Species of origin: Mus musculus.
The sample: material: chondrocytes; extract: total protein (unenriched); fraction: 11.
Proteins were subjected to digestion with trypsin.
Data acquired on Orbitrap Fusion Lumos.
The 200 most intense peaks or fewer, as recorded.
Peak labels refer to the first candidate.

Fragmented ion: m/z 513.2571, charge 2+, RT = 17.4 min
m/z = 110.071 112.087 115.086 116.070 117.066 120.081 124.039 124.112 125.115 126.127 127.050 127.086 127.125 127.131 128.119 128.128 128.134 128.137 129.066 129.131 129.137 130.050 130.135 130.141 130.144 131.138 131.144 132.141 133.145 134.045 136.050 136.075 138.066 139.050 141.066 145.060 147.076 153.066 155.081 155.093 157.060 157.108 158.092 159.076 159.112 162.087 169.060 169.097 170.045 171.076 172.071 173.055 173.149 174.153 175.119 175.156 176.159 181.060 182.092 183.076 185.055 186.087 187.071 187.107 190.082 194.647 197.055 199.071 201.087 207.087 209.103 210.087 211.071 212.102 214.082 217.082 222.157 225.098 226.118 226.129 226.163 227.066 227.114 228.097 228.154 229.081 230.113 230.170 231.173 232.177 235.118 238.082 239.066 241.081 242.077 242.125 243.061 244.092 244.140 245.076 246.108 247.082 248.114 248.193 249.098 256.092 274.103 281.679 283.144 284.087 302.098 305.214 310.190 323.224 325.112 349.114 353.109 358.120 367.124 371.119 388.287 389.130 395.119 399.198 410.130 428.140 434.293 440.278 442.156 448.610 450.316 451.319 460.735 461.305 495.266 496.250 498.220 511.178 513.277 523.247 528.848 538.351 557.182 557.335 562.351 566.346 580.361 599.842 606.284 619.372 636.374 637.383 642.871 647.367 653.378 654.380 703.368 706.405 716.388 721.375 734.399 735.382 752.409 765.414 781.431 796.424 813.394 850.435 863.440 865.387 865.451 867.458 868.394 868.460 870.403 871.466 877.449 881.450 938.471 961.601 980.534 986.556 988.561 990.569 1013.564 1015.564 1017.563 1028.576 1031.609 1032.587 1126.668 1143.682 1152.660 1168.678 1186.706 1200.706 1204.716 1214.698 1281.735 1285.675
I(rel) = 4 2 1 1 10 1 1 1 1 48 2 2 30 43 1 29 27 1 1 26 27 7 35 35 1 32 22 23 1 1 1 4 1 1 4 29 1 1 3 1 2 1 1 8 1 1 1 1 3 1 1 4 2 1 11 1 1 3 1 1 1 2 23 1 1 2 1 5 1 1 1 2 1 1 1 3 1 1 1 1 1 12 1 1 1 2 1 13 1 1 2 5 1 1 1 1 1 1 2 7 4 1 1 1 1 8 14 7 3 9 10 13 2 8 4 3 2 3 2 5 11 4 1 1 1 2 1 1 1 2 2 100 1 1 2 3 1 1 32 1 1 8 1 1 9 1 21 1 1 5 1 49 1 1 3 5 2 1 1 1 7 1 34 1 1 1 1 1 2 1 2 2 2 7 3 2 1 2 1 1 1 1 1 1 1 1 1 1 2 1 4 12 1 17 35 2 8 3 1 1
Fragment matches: y_1 at 451.319, y_2 at 580.361, y_3 at 637.383, y_4 at 752.409, y_5 at 881.450, y_6 at 938.471, b_2 at 145.060, b_3 at 274.103, b_4 at 389.130, y_1-17 at 434.293, y_2-18 at 562.351, y_3-18 at 619.372, y_4-18 at 734.399, y_4-17 at 735.382, y_5-18 at 863.440, y_6-18^2 at 460.735, b_3-18 at 256.092, b_4-18 at 371.119, b_5-18 at 428.140, b_6-18 at 557.182, a_2 at 117.066, a_3 at 246.108, int. GE-28 at 159.076, int. GE-18 at 169.060, int. DG at 173.055, int. GE at 187.071, int. ED-28 at 217.082, int. ED-18 at 227.066, int. ED at 245.076, int. GED-18 at 284.087, int. GED at 302.098, whole tag at 305.214, reporter at 126.127, reporter at 127.125, reporter at 127.131, reporter at 128.128, reporter at 128.134, reporter at 128.137, reporter at 129.131, reporter at 129.137, reporter at 130.135, reporter at 130.141, reporter at 130.144, reporter at 131.138, reporter at 131.144, reporter at 132.141, reporter at 133.145
First choice: SGEDGEK[+304.2071]
Estimated confidence: 98%
Elemental formula: C35[13C]7H69N9[15N]2O18; Monoisotopic mass: 1024.4998 Da; Mass error: -0.1 ppm; Intensity explained: 68%; Backbone bonds with an ion: 6 of 6; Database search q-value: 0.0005